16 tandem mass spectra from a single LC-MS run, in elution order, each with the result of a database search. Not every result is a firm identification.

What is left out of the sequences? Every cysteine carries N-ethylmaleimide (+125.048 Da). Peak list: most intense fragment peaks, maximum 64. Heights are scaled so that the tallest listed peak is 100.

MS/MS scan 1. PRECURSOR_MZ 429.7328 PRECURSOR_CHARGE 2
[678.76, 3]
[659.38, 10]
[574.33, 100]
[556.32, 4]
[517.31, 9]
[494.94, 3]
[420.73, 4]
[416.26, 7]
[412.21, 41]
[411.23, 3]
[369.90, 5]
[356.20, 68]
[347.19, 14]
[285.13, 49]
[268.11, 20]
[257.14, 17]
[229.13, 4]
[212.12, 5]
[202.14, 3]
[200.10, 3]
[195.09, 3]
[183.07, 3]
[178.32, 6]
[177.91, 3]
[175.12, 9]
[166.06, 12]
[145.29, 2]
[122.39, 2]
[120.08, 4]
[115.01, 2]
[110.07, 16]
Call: FHGTAVAR - 95%
Matched intensity: 71% | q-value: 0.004
Peak identities:
ion	m/z
imm. H	110.07
imm. F	120.08
y1	175.12
int(HG)	195.09
y2-NH3	229.13
a2	257.14
b2	285.13
y7-H2O++	347.19
y7++	356.20
y4	416.26
p-H2O++	420.73
y5	517.31
y6-H2O	556.32
y6	574.33

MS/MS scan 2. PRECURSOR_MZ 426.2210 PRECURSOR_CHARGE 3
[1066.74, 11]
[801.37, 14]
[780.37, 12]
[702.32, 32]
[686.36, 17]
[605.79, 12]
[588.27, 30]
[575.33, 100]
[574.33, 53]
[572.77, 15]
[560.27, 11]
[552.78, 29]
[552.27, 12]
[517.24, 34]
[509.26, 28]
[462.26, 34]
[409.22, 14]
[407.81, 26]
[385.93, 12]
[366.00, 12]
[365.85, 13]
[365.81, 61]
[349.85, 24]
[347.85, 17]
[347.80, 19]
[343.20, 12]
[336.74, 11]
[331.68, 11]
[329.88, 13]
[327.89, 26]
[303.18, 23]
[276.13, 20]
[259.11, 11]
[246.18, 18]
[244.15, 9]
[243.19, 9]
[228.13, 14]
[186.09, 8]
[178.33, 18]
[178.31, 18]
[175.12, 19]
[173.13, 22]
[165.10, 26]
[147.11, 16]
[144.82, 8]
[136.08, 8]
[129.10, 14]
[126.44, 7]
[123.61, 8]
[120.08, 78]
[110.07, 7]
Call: SRDTGANLTDVK - 95%
Matched intensity: 29% | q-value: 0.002
Peak identities:
ion	m/z
y1-H2O	129.10
y1	147.11
y2	246.18
y3-H2O	343.20
y8++	409.22
y4	462.26
b5	517.24
a6	560.27
y5	575.33
b6	588.27
b7	702.32

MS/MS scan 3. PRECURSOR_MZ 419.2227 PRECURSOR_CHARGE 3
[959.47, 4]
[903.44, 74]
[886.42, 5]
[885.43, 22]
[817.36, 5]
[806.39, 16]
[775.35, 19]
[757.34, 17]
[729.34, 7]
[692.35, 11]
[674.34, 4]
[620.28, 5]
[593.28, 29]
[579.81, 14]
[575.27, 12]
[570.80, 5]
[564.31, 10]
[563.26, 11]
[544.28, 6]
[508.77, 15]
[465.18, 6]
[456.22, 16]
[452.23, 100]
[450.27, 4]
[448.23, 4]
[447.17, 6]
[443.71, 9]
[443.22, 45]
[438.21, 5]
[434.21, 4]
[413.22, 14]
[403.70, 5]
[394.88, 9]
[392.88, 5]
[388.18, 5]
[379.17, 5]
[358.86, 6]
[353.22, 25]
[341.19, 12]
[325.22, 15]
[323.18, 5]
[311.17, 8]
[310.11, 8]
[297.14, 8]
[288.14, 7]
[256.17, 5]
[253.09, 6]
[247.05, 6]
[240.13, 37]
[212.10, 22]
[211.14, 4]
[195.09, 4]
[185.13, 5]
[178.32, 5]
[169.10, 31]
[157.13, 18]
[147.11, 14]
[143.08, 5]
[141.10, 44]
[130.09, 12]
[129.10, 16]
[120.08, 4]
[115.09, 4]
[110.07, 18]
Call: not identified

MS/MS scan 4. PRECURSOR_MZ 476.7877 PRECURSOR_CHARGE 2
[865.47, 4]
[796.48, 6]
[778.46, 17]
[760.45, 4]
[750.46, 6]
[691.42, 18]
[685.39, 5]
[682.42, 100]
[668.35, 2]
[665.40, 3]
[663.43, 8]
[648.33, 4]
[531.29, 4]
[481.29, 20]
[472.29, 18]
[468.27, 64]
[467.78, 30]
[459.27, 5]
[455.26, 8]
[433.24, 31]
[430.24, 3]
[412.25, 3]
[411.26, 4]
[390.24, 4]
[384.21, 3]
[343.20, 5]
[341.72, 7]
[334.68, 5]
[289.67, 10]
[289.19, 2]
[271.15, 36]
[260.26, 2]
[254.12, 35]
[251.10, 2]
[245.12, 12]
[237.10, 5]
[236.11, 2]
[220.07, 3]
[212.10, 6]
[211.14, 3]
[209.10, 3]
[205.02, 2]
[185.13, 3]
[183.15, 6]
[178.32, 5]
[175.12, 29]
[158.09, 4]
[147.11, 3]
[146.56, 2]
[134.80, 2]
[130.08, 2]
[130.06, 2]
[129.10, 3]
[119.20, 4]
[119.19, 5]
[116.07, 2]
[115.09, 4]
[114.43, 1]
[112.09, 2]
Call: unknown

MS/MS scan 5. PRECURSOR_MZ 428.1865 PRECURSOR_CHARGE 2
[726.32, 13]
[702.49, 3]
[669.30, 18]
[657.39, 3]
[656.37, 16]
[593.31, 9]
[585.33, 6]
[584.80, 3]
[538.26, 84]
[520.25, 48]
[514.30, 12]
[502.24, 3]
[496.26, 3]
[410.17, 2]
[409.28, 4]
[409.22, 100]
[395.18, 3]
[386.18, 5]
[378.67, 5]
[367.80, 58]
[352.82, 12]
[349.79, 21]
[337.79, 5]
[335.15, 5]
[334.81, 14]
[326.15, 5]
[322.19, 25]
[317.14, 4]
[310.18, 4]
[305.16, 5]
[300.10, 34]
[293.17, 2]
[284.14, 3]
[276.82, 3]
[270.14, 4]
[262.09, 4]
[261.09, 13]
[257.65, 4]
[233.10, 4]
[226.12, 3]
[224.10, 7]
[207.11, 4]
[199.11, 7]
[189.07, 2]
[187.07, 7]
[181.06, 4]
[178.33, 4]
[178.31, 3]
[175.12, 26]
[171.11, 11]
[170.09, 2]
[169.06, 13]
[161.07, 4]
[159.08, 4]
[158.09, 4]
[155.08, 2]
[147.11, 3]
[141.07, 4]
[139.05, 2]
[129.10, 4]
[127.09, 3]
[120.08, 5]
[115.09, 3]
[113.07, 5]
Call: EGMESFR - 98%
Matched intensity: 59% | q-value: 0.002
Peak identities:
ion	m/z
imm. F	120.08
y1-NH3	158.09
a2	159.08
int(GM-CO)	161.07
b2-H2O	169.06
y1	175.12
b2	187.07
int(GM)	189.07
int(ME-CO)	233.10
int(ME)	261.09
b3-H2O	300.10
y2-NH3	305.16
y2	322.19
y5-H2O++	326.15
y5++	335.15
y3	409.22
y4-H2O	520.25
y4	538.26
y5	669.30
y6	726.32

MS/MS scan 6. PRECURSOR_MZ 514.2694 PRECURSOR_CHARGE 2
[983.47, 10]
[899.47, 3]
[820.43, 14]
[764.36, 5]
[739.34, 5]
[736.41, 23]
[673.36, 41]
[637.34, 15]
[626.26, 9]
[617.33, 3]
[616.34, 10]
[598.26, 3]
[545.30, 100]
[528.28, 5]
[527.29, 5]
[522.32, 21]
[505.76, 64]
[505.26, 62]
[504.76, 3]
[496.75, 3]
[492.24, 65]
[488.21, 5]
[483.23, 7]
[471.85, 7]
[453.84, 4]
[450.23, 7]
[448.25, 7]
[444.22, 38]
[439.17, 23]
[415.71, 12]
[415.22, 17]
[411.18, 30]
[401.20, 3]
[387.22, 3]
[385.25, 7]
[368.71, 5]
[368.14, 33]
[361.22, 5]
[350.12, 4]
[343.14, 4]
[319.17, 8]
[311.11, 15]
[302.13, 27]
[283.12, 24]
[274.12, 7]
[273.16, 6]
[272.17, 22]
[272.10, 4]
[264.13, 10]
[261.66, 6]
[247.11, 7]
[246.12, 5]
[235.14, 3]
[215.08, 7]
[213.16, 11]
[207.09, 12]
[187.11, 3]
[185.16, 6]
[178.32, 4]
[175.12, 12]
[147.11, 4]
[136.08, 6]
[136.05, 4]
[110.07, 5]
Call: no confident match

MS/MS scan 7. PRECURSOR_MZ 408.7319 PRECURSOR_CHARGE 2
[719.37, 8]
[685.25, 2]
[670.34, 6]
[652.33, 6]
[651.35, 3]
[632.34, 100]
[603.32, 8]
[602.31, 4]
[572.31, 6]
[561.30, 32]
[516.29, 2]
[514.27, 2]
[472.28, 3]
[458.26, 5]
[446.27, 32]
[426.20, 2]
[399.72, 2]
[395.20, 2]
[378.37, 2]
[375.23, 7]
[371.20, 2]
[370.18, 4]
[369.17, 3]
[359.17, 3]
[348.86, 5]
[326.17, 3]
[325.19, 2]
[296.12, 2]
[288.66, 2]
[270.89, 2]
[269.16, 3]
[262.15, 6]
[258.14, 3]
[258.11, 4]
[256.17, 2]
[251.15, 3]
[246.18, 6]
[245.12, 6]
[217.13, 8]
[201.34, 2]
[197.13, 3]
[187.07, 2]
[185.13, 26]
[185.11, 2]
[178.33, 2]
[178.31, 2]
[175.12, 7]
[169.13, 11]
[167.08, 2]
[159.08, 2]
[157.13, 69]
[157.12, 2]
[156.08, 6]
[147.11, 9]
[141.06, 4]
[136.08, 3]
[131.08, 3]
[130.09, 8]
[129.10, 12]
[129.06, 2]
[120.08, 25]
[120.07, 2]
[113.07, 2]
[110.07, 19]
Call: ALADAISR - 95%
Matched intensity: 56% | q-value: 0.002
Peak identities:
ion	m/z
a2	157.13
int(AD-CO)	159.08
y1	175.12
b2	185.13
int(AD)	187.07
y2-NH3	245.12
b3	256.17
int(ADA)	258.11
y2	262.15
b4	371.20
y3	375.23
p-H2O++	399.72
y4	446.27
y5	561.30
y6	632.34

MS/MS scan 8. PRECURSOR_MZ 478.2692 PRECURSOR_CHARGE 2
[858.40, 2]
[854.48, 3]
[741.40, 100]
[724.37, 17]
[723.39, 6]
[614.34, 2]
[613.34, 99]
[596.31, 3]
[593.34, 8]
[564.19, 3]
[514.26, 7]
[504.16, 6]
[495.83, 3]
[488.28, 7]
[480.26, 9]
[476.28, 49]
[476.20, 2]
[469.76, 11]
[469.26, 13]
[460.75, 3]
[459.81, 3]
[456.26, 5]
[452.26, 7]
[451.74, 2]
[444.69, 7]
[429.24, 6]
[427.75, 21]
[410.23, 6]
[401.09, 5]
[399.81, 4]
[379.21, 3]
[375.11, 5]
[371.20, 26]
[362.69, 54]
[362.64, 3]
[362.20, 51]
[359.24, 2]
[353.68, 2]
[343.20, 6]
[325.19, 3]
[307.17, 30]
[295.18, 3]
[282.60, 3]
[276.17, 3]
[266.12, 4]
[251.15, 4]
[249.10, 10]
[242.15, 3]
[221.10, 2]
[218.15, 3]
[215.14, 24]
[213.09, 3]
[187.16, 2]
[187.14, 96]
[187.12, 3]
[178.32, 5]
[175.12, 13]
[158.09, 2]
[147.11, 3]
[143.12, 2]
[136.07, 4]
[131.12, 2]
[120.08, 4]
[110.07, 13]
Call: TLQVTHTR - 45%
Peak identities:
ion	m/z
imm. H	110.07
y1-NH3	158.09
y1	175.12
a2	187.14
b2	215.14
int(LQ)	242.15
y2	276.17
y5++	307.17
b3-H2O	325.19
b3	343.20
y6-H2O++	362.20
y6-NH3++	362.69
y6++	371.20
y7++	427.75
p-H2O++	469.26
p-NH3++	469.76
y5-NH3	596.31
y5	613.34
y6-H2O	723.39
y6-NH3	724.37
y6	741.40
y7	854.48

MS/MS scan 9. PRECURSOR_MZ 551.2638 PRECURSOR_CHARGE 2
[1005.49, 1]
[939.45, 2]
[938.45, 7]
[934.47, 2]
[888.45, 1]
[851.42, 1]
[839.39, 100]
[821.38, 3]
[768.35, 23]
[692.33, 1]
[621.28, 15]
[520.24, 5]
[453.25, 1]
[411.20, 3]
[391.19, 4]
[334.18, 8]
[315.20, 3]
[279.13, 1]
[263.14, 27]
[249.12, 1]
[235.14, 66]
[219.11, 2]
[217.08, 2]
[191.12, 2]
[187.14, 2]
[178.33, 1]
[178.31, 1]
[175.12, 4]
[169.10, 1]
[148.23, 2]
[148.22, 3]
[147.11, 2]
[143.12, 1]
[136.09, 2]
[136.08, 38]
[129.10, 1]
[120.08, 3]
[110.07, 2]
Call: no reliable match

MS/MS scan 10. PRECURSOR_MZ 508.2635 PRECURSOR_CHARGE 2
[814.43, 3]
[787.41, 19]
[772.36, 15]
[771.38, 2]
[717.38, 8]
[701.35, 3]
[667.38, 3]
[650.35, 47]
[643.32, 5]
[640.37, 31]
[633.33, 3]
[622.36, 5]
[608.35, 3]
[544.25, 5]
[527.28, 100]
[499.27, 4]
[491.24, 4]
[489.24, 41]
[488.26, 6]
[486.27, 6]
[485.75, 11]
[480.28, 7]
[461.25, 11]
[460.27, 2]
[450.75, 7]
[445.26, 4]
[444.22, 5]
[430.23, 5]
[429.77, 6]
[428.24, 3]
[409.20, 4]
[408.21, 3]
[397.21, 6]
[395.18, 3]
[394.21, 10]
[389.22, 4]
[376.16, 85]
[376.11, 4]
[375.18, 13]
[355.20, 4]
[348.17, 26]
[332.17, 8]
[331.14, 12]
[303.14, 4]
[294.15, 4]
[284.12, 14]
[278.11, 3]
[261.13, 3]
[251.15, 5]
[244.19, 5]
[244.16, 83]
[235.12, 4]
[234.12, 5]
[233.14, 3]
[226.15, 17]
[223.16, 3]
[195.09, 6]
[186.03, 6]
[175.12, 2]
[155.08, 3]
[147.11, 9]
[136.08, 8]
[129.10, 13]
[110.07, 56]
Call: unassigned

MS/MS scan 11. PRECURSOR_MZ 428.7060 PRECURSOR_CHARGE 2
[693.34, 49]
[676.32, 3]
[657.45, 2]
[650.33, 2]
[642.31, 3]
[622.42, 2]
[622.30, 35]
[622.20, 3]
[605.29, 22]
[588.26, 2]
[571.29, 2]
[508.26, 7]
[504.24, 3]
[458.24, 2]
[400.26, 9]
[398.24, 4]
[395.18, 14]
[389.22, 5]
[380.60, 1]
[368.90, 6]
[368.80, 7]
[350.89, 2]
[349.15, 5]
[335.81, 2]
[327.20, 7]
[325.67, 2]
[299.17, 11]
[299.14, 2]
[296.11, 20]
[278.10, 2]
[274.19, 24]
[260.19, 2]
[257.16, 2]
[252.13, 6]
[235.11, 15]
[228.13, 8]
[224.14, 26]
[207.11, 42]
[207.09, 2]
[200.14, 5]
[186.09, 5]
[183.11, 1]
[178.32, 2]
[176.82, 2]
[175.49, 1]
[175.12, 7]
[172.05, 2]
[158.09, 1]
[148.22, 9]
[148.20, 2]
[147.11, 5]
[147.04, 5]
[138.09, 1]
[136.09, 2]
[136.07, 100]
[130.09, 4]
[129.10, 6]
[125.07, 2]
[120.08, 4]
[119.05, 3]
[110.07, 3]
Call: none found

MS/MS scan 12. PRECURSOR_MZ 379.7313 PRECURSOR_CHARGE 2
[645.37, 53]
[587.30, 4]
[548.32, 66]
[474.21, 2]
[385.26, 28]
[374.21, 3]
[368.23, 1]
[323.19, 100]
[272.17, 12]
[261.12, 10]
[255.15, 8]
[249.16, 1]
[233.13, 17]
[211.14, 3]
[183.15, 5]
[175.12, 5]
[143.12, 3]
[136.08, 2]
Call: not identified

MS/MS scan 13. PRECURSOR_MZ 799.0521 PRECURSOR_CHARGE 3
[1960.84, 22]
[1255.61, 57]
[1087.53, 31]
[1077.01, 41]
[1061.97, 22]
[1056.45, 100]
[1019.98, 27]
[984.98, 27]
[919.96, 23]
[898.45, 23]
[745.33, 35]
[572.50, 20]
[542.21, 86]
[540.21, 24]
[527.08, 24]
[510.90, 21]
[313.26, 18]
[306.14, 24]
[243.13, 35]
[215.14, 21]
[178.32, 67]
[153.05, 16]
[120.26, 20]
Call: LENAEMLTTHPAPGLSAEEEQK - 60%
Peak identities:
ion	m/z
a2	215.14
b2	243.13
y17++	919.96
y19++	1019.98
y20++	1077.01
y10	1087.53
y12	1255.61

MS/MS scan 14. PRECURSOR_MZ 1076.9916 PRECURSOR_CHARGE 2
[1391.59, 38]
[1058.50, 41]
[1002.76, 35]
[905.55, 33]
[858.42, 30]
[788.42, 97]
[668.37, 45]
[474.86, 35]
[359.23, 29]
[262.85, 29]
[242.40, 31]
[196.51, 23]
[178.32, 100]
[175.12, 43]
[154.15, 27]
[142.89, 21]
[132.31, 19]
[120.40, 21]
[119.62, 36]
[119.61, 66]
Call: none found

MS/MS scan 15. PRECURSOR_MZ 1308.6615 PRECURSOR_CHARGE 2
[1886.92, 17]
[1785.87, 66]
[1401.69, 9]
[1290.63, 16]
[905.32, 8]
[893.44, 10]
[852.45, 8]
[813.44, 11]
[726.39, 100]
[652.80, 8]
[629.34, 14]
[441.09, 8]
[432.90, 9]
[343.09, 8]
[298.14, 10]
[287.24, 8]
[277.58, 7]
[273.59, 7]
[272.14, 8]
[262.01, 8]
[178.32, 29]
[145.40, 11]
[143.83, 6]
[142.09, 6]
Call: DVTISTLTPLSSSSSASNAAPPPPYR - 60%
Peak identities:
ion	m/z
b3-H2O	298.14
y5	629.34
y6	726.39
b8-H2O	813.44
y18++	893.44
y18	1785.87
y19	1886.92

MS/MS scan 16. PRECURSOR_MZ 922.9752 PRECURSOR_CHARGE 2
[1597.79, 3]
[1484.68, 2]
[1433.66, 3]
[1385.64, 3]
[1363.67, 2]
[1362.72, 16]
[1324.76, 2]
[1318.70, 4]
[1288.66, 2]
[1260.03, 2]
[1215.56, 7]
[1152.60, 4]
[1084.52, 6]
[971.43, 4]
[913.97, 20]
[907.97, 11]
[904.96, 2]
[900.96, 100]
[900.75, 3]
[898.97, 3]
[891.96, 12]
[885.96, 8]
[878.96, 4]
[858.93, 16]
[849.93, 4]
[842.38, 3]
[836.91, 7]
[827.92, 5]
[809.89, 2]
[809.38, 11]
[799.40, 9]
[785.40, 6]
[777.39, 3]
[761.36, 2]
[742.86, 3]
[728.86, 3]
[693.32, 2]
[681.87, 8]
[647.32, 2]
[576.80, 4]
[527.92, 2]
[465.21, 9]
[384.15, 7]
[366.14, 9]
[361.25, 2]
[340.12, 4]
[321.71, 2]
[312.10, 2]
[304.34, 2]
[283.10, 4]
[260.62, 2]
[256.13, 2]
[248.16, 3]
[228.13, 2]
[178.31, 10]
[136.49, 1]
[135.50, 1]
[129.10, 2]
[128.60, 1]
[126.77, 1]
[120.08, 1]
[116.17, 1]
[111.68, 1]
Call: unassigned

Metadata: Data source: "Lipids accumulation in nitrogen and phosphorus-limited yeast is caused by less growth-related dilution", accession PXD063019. The study's record names Yarrowia lipolytica and Rhodotorula toruloides. Conditions of this sample: strain: IFO0880; material: cells; method: label-free data-dependent acquisition, Orbitrap Fusion Lumos. The peptides come from proteins digested with trypsin. MS/MS fragmentation: HCD.